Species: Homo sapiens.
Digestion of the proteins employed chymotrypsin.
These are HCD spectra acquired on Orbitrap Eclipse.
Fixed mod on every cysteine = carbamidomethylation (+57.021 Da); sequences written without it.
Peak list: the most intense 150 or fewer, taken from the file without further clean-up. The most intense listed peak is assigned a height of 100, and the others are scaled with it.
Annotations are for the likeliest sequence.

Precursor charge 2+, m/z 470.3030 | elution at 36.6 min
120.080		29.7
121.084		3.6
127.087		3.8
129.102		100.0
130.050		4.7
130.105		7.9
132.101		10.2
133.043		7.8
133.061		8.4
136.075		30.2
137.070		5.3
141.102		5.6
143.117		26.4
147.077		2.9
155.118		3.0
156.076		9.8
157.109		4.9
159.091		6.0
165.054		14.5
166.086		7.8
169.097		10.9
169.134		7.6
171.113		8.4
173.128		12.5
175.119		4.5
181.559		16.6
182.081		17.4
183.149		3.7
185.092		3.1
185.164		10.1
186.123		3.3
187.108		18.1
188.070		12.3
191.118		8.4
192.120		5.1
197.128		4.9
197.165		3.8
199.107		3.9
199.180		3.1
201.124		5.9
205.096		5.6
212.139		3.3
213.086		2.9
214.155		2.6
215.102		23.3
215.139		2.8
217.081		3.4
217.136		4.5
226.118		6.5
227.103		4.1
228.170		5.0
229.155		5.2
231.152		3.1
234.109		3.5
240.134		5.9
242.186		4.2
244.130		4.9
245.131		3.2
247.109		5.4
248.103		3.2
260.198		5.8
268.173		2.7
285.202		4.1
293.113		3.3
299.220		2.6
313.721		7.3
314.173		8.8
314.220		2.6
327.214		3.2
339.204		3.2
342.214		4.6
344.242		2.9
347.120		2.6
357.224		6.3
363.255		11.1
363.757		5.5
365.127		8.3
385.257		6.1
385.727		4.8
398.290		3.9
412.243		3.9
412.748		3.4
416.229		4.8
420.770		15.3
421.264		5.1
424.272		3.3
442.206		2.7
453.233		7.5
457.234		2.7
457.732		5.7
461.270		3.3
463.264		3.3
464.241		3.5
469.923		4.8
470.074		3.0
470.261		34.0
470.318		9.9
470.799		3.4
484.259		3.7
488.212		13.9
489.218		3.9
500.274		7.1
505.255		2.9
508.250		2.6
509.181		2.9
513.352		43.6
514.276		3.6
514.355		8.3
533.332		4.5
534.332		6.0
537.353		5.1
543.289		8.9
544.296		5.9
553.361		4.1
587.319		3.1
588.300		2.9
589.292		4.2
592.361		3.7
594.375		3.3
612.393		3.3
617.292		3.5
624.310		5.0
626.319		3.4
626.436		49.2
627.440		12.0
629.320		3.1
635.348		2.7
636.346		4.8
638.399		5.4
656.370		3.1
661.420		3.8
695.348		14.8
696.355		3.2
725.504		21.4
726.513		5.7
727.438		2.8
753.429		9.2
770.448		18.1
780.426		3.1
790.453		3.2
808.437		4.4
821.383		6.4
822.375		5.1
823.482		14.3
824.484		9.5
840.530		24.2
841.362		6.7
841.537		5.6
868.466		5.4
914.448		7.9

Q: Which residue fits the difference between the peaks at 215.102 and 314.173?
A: The gap comes to 99.071. The residue that fits is valine (V), residue mass 99.068.

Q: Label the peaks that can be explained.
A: y1 +L = 132.101, y2 +P = 229.155, y3 +R = 385.257, y4 +K = 513.352, y5 +I = 626.436, y5^2 = 313.721, y6 +V = 725.504, y6^2 = 363.255, y7 +D = 840.530, y7^2 = 420.770, b2 +VD = 215.102, b3 +V = 314.173, a2 = 187.108, internal IKR = 398.290, y5^2 M+1 = 314.220, y6^2 M+1 = 363.757, y4 M+1 = 514.355, y5 M+1 = 627.440, y6 M+1 = 726.513, y7 M+1 = 841.537

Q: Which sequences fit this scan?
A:
  VDVIKRPL [firm, 99%]

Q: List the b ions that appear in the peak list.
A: b2 and b3.